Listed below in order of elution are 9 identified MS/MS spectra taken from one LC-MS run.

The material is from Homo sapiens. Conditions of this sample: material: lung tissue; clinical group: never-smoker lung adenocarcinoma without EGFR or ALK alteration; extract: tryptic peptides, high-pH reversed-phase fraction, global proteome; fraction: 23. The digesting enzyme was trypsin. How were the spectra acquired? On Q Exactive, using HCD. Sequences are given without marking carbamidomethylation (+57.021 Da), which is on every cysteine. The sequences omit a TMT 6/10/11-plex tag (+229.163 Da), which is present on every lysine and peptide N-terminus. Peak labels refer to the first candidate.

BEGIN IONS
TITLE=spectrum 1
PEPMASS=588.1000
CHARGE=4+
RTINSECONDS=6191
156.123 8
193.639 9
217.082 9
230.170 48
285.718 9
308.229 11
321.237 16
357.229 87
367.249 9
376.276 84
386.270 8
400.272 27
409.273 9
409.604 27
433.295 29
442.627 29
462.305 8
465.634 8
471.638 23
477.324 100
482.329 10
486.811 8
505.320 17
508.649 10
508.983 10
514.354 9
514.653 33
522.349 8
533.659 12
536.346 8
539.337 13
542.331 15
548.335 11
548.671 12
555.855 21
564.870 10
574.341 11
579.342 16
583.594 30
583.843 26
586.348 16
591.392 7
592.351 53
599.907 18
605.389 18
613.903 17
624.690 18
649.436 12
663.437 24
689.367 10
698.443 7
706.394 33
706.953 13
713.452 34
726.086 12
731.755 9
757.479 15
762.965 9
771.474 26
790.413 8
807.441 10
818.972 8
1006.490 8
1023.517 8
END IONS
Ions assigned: {"193.639": "b1++", "217.082": "int. SE", "230.170": "cleaved tag", "357.229": "b4++", "376.276": "y1", "386.270": "b1", "409.604": "b7+++", "442.627": "b8+++", "471.638": "b9+++", "477.324": "y2", "482.329": "b2-NH3", "514.354": "int. GKV", "514.653": "b10+++", "548.335": "b11+++", "548.671": "b11+++ iso1", "555.855": "b6-NH3++", "574.341": "y3-H2O", "583.594": "precursor-NH3++++", "583.843": "precursor-NH3++++ iso1", "586.348": "b12+++", "592.351": "y3", "605.389": "b7-NH3++", "613.903": "b7++", "624.690": "b13+++", "663.437": "b8++", "689.367": "y4-NH3", "698.443": "b9-NH3++", "706.394": "y4", "706.953": "b9++", "713.452": "b4", "762.965": "b10-NH3++", "771.474": "b10++", "790.413": "y5-NH3", "807.441": "y5", "1006.490": "y7-NH3", "1023.517": "y7"}
Putative peptide: RIVDGKVVSETNDTK selected as M+1, probability 99%
Molecular formula: C93[13C]12H181N24[15N]3O32
Theoretical neutral mass: 2347.3680 Da
Share of listed intensity explained: 72%
Backbone bonds with an ion: 10 of 14
Stretches of unproven order: I2-D4, G5-V7

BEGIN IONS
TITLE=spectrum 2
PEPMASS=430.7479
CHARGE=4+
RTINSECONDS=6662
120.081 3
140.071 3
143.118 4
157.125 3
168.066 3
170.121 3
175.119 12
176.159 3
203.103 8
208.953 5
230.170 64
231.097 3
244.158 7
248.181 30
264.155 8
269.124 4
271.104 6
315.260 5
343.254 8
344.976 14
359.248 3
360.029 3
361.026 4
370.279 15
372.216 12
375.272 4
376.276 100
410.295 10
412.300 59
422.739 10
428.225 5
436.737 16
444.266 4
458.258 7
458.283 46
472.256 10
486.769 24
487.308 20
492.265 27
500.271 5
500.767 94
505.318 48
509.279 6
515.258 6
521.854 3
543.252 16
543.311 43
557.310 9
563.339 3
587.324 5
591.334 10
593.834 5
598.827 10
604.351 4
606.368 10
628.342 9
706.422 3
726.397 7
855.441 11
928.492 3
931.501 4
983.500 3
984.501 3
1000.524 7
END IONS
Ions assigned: {"203.103": "int. TE-CO", "230.170": "cleaved tag", "231.097": "int. TE", "244.158": "y2-H2O++", "315.260": "a1", "343.254": "b1", "359.248": "y1-NH3", "372.216": "b4++", "376.276": "y1", "428.225": "b5-NH3++", "436.737": "b5++", "458.283": "b2", "472.256": "b6++", "487.308": "y2-H2O", "500.767": "b7++", "505.318": "y2", "557.310": "b8++", "587.324": "b3", "598.827": "b9-H2O++", "606.368": "y3", "726.397": "b4-NH3", "855.441": "b5-NH3", "983.500": "b7-NH3", "984.501": "b7-NH3 iso1", "1000.524": "b7"}
Putative peptide: LDEREAGITEK selected as M+1, probability 99%
Molecular formula: C68[13C]8H129N17[15N]2O25
Theoretical neutral mass: 1717.9616 Da
Share of listed intensity explained: 57%
Backbone bonds with an ion: 10 of 10
Stretches of unproven order: none

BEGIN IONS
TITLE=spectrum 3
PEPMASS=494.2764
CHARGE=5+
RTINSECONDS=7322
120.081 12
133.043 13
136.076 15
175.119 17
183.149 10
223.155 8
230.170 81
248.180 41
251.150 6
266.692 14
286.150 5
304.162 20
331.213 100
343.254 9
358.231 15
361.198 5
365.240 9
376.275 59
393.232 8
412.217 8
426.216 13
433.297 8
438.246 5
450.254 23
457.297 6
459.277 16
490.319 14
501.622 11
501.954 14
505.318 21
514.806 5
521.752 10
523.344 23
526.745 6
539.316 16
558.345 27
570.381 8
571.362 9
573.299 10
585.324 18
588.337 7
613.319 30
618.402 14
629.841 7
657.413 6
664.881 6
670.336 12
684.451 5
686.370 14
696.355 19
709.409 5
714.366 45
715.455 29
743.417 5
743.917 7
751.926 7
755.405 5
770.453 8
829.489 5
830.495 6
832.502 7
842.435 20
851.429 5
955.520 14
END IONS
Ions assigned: {"136.076": "imm Y", "223.155": "int. HL-CO", "230.170": "cleaved tag", "251.150": "int. HL", "266.692": "y2++", "286.150": "int. ER", "331.213": "y3++", "365.240": "a1", "376.275": "y1", "393.232": "b1", "426.216": "b5++", "450.254": "b2", "501.622": "y11+++", "501.954": "y11+++ iso1", "514.806": "y6-NH3++", "539.316": "y12+++", "585.324": "a3", "613.319": "b3", "686.370": "a4", "696.355": "b4-H2O", "714.366": "b4", "743.417": "y11-NH3++", "743.917": "y11-NH3++ iso1", "751.926": "y11++", "851.429": "b5"}
Putative peptide: YGYTHLSAGELLRDERK selected as M+1, probability 99%
Molecular formula: C104[13C]8H178N28[15N]2O32
Theoretical neutral mass: 2465.3433 Da
Share of listed intensity explained: 54%
Backbone bonds with an ion: 9 of 16
Stretches of unproven order: S7-D14

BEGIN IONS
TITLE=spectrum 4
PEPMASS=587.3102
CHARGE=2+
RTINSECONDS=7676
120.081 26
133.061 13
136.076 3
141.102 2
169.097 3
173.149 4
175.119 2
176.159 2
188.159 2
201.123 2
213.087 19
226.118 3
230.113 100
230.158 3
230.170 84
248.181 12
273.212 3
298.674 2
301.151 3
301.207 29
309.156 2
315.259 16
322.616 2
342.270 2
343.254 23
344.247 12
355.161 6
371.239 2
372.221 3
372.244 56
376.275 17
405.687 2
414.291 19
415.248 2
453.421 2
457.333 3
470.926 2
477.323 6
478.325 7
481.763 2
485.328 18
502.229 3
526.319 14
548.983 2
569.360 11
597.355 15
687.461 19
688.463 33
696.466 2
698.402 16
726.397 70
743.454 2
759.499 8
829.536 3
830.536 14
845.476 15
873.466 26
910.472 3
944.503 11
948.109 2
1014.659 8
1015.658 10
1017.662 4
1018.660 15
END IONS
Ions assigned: {"120.081": "imm F", "133.061": "y1", "141.102": "int. AP-CO", "169.097": "int. AP", "213.087": "y2-NH3", "226.118": "int. APG", "230.113": "y2", "230.170": "cleaved tag", "273.212": "a1", "301.151": "y3", "301.207": "b1", "344.247": "a2", "355.161": "int. PGAE", "372.244": "b2", "502.229": "int. PGAEF", "526.319": "b4", "569.360": "a5", "597.355": "b5", "698.402": "a6", "726.397": "b6", "845.476": "a7", "873.466": "b7", "944.503": "b8"}
Putative peptide: AAPGAEFAPN, probability 99%
Molecular formula: C50[13C]4H81N12[15N]O16
Theoretical neutral mass: 1172.6029 Da
Precursor mass error: +2.5 ppm
Share of listed intensity explained: 66%
Backbone bonds with an ion: 8 of 9
Termini: one end was not made by the enzyme
Stretches of unproven order: P3-G4

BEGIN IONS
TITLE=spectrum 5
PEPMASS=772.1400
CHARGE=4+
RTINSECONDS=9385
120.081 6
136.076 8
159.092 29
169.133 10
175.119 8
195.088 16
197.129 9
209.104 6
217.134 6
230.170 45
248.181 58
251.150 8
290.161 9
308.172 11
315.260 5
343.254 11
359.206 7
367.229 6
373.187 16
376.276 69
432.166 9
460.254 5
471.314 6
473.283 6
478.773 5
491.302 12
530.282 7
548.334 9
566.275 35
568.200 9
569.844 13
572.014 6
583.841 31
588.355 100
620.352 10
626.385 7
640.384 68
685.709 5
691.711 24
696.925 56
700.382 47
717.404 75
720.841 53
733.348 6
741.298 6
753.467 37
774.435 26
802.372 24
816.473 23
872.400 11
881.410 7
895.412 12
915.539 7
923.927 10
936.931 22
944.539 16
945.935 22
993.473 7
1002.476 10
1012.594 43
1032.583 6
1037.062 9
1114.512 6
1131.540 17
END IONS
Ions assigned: {"136.076": "imm Y", "159.092": "imm W", "195.088": "int. HG", "230.170": "cleaved tag", "251.150": "int. IH", "308.172": "int. IHG", "315.260": "a1", "343.254": "b1", "376.276": "y1", "432.166": "int. DCR", "471.314": "b2", "491.302": "y2", "566.275": "b7++", "588.355": "y3", "700.382": "b4", "720.841": "b10++", "733.348": "b16+++", "774.435": "y4", "802.372": "b11++", "895.412": "b12++", "936.931": "b13-H2O++", "944.539": "y6", "945.935": "b13++", "993.473": "b14-H2O++", "1002.476": "b14++", "1114.512": "b7-NH3", "1131.540": "b7"}
Putative peptide: IQNDCRDPPDYWTIHGLWPDK selected as M+1, probability 99%
Molecular formula: C134[13C]8H208N34[15N]2O39S
Theoretical neutral mass: 3083.5329 Da
Share of listed intensity explained: 50%
Backbone bonds with an ion: 15 of 20
Stretches of unproven order: N3-D4, C5-D7, P8-D10

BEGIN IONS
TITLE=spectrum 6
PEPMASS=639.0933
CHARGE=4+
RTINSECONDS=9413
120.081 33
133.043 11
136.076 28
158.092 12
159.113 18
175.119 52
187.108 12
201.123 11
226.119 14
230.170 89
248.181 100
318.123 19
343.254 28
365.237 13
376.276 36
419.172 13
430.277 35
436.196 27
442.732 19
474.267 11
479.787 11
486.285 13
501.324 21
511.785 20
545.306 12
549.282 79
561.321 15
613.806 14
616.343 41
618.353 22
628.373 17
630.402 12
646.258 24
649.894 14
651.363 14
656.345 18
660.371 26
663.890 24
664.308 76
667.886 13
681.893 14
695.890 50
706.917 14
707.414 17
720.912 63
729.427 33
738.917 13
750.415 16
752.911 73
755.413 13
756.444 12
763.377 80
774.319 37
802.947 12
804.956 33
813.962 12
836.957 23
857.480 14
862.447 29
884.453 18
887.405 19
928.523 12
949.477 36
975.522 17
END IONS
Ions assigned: {"120.081": "imm F", "133.043": "imm C(cam)", "158.092": "y1-NH3", "159.113": "int. VS-CO", "175.119": "y1", "187.108": "int. VS", "230.170": "cleaved tag", "318.123": "y2-NH3", "343.254": "b1", "419.172": "y3-NH3", "436.196": "y3", "501.324": "b3", "511.785": "b7++", "549.282": "y4", "561.321": "b8++", "651.363": "b10-H2O++", "660.371": "b10++", "664.308": "y5", "695.890": "b11++", "752.911": "b12++", "763.377": "y6", "836.957": "b14-H2O++", "862.447": "y7", "949.477": "y8"}
Putative peptide: LTGM[+15.9949]AFRVPTANVSVVDLTCR selected as M+1, probability 99%
Molecular formula: C107[13C]4H187N30[15N]O33S2
Theoretical neutral mass: 2551.3454 Da
Share of listed intensity explained: 50%
Backbone bonds with an ion: 14 of 20
Stretches of unproven order: T2-G3, M4-R7, P9-T10, T19-C20

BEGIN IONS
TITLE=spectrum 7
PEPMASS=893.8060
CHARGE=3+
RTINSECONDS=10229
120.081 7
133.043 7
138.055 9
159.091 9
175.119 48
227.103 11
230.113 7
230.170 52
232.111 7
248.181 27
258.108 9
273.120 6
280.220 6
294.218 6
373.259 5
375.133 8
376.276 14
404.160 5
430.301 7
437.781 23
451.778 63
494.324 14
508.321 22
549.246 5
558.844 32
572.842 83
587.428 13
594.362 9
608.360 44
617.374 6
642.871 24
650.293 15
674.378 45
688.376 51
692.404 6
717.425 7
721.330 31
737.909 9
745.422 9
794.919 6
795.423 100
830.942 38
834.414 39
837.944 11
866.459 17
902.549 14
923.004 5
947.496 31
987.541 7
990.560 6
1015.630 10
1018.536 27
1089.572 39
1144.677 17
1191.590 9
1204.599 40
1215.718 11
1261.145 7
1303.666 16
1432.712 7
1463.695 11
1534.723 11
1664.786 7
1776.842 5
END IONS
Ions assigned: {"133.043": "imm C(cam)", "159.091": "imm W", "175.119": "y1", "230.113": "int. TQ", "230.170": "cleaved tag", "258.108": "int. DAA", "273.120": "y2-NH3", "294.218": "b1++", "375.133": "int. CVD", "404.160": "y3-NH3", "451.778": "b3++", "508.321": "b4++", "549.246": "y4", "572.842": "b5++", "587.428": "b1", "608.360": "b6++", "650.293": "y5", "688.376": "b7++", "721.330": "y6", "737.909": "b8++", "795.423": "b9++", "830.942": "b10++", "834.414": "y7", "866.459": "b11++", "902.549": "b3", "923.004": "b12++", "947.496": "y8", "1015.630": "b4", "1018.536": "y9", "1089.572": "y10", "1144.677": "b5", "1204.599": "y11", "1215.718": "b6", "1303.666": "y12", "1463.695": "y13", "1534.723": "y14"}
Putative peptide: KWELEACVDAALLATQMDR selected as M+1, probability 99%
Molecular formula: C111[13C]8H194N28[15N]2O35S2
Theoretical neutral mass: 2677.3973 Da
Share of listed intensity explained: 73%
Backbone bonds with an ion: 15 of 18
Stretches of unproven order: W2-E3, Q16-D18

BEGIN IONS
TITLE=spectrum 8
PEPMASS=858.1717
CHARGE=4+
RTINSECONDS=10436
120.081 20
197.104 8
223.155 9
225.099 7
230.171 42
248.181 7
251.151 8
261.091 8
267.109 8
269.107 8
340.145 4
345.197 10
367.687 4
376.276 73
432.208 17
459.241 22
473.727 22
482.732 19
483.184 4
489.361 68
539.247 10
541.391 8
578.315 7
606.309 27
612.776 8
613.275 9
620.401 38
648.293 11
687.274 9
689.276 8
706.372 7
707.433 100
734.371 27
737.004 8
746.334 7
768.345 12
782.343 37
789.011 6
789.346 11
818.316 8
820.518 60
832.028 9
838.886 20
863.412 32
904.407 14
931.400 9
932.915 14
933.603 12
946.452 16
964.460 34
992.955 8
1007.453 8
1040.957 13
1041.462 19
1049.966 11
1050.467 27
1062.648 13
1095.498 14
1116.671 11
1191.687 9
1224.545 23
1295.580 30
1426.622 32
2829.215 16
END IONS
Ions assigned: {"120.081": "imm F", "197.104": "int. SH-CO", "223.155": "int. HI-CO", "225.099": "int. SH", "230.171": "cleaved tag", "251.151": "int. HI", "261.091": "int. ME", "267.109": "int. HE", "269.107": "int. MH", "340.145": "int. AMH", "345.197": "b1", "376.276": "y1", "459.241": "b2", "483.184": "int. SHEE", "489.361": "y2", "578.315": "a3", "606.309": "b3", "620.401": "y3", "706.372": "a4", "707.433": "y4", "734.371": "b4", "782.343": "b11++", "789.011": "b18+++", "789.346": "b18+++ iso1", "820.518": "y5", "832.028": "b19+++", "838.886": "b12++", "863.412": "b5", "904.407": "b13++", "932.915": "b14++", "933.603": "y6", "946.452": "b6-H2O", "964.460": "b6", "1040.957": "b16-H2O++", "1041.462": "b16-NH3++", "1049.966": "b16++", "1050.467": "b16++ iso1", "1062.648": "y7", "1095.498": "b7", "1191.687": "y8", "1224.545": "b8", "1295.580": "b9", "1426.622": "b10"}
Putative peptide: DNFQETMEAMHIMGFSHEEILSMLK selected as M+3, probability 99%
Molecular formula: C144[13C]8H238N34[15N]2O45S4
Theoretical neutral mass: 3425.6534 Da
Share of listed intensity explained: 81%
Backbone bonds with an ion: 23 of 24
Stretches of unproven order: F15-S16

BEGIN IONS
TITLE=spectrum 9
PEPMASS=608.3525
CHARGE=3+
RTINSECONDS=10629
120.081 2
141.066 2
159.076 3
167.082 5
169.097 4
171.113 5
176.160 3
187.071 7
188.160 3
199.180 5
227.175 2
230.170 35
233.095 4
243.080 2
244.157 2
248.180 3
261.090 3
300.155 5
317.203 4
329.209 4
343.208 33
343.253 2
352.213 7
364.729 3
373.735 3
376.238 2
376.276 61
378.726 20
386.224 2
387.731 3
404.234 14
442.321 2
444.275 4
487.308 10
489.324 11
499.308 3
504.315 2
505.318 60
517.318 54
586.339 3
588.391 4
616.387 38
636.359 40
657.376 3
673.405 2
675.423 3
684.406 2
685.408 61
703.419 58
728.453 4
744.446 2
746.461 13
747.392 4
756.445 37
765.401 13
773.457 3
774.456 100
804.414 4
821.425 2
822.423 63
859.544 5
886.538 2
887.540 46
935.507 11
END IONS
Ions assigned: {"141.066": "int. SA-H2O", "159.076": "int. SA", "171.113": "int. LG", "187.071": "int. GE", "199.180": "int. LL-CO", "227.175": "int. LL", "230.170": "cleaved tag", "233.095": "int. EM-CO", "243.080": "int. EM-H2O", "244.157": "y2-H2O++", "261.090": "int. EM", "300.155": "int. LGE", "317.203": "b1", "376.238": "a2", "376.276": "y1", "386.224": "b2-H2O", "404.234": "b2", "487.308": "y2-H2O", "489.324": "a3", "499.308": "b3-H2O", "505.318": "y2", "517.318": "b3", "588.391": "a4", "616.387": "b4", "636.359": "y3", "675.423": "a5", "685.408": "b5-H2O", "703.419": "b5", "746.461": "a6", "747.392": "y4-H2O", "756.445": "b6-H2O", "765.401": "y4", "774.456": "b6", "804.414": "y5-H2O", "822.423": "y5", "859.544": "a7", "887.540": "b7", "935.507": "y6"}
Putative peptide: SSLVSALLGEMEK selected as M+1, probability 99%
Molecular formula: C74[13C]8H142N16[15N]2O25S
Theoretical neutral mass: 1821.0323 Da
Share of listed intensity explained: 86%
Backbone bonds with an ion: 12 of 12
Stretches of unproven order: none